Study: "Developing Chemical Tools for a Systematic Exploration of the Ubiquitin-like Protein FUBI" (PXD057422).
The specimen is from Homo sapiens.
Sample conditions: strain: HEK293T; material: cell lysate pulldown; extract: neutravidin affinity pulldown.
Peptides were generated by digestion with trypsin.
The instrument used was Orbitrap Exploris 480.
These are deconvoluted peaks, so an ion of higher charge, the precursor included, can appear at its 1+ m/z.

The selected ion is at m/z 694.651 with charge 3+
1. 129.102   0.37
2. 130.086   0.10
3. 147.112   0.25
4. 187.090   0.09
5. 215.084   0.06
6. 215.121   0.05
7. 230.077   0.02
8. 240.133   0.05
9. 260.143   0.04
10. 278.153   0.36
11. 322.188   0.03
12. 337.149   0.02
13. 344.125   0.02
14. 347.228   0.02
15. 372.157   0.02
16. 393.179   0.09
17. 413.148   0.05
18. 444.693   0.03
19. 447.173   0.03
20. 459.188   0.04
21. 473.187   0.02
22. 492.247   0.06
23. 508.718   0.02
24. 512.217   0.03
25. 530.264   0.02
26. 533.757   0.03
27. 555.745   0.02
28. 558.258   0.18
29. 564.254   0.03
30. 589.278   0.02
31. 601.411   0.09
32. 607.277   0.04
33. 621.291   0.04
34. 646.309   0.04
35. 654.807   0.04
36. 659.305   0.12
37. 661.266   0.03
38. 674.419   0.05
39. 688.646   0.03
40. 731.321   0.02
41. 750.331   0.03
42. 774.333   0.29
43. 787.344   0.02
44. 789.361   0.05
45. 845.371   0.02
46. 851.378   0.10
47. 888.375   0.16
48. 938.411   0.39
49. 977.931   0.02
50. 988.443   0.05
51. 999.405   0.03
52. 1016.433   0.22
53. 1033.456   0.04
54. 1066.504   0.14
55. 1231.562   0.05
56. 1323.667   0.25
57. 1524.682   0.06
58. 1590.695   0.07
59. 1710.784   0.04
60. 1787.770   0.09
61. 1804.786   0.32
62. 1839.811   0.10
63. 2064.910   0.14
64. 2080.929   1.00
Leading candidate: M[+15.9949]IE[-18.0106]SVTDNQKSTEEVDMK (80%)
Measured neutral mass: 2080.931 Da
Marked peaks:
  938.411 y8
  129.102 y1-H2O
  278.153 y2
  1804.786 b16
  774.333 b7
  147.112 y1
  1016.433 b9
  558.258 b5
  888.375 b8
  1066.504 y9
  659.305 b6
  130.086 y1-NH3
  851.378 y7
  393.179 y3
  1787.770 b16-NH3
  1590.695 b14
  492.247 y4
  1524.682 y13
  988.443 a9
  1231.562 b11
  621.291 y5
  654.807 y11^2
  607.277 b11-H2O^2
  1710.784 y15
  459.188 b4
  260.143 y2-H2O
  447.173 int STEE
  533.757 y9^2
  750.331 y6
  999.405 b9-NH3
  688.646 precursor-H2O^3
  564.254 b10-NH3^2
  731.321 b13^2
  473.187 int EEVD
  530.264 a5
  230.077 int DN
  589.278 y10-NH3^2
  787.344 b14-NH3^2
  372.157 b3